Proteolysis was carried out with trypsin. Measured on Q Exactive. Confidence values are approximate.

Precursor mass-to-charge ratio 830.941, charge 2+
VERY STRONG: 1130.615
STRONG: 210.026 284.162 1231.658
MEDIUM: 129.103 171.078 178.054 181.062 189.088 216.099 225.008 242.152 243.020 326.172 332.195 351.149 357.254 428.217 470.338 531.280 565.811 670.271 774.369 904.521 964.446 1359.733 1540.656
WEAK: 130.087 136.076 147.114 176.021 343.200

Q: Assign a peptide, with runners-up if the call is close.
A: STLQTPESFAELPLK
Confidence: confident

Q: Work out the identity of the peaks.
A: 129.103 (y1-H2O), 130.087 (y1-NH3), 147.114 (y1), 171.078 (b2-H2O), 189.088 (b2), 242.152 (int(LQ)), 284.162 (b3-H2O), 343.200 (int(TLQ)), 357.254 (y3), 470.338 (y4), 531.280 (b5), 565.811 (y10++), 904.521 (y8), 1130.615 (y10), 1231.658 (y11), 1359.733 (y12)

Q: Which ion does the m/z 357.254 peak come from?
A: m/z 357.254 is labelled y3, which refers to the last 3 residues (PLK), charge 1+.